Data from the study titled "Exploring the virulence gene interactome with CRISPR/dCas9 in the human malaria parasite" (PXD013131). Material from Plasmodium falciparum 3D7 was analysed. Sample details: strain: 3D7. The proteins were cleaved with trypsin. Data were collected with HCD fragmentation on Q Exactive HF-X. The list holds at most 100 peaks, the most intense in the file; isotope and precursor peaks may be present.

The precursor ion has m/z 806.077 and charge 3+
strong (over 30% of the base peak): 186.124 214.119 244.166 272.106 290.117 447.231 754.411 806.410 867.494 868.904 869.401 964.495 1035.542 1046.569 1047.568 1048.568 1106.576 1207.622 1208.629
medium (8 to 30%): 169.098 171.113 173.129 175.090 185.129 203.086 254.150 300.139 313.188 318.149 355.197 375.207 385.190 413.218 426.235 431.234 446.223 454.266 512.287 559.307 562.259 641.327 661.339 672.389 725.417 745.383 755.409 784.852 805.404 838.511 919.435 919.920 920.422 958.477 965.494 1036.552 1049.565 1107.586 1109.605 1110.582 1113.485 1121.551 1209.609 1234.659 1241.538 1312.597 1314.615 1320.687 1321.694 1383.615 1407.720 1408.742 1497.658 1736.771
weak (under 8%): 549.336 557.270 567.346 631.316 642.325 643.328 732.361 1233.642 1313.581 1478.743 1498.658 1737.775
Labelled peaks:
186.12,a2
214.12,b2
313.19,b3
413.22,y3
512.29,y4
641.33,y5
642.33,y5 isotope
754.41,y6
755.41,y6 isotope
867.49,y7
1109.61,y9
1121.55,b10
First choice: NVVSKDLSDYWNQLLEVEHK
Confidence: 99%
Formula: C108H166N28O35
Theoretical neutral mass: 2415.2070 Da
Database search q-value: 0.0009
Source protein: Phosphoethanolamine N-methyltransferase (PMT, Q8IDQ9)
Residues: 200-219
Protein's organism: Plasmodium falciparum
Order taken from the database: N1-V2, S4-Y10, N12-Q13, E18-K20